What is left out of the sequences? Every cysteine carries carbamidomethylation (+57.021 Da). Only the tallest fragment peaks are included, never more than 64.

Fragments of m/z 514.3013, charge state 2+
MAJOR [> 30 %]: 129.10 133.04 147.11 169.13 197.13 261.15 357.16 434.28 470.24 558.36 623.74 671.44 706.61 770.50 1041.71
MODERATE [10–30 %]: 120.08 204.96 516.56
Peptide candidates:
* CPVLLAINK, secure, 99%
Chemical formula: C46H82N12O12S; Monoisotopic mass: 1026.5896 Da; Share of listed intensity explained: 80%; Observed mass: 1026.588 Da
Annotated peaks: {"b_3": 357.16, "y_6": 671.44, "a_1": 133.04, "y_2": 261.15, "y_5": 558.36, "y_7": 770.50, "y_1-18": 129.10, "y_8(2+)": 434.28, "internal PV": 197.13, "b_4": 470.24, "y_1": 147.11, "internal PV-28": 169.13}

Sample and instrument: Digestion enzyme: trypsin. Acquisition: HCD on Orbitrap Exploris 480.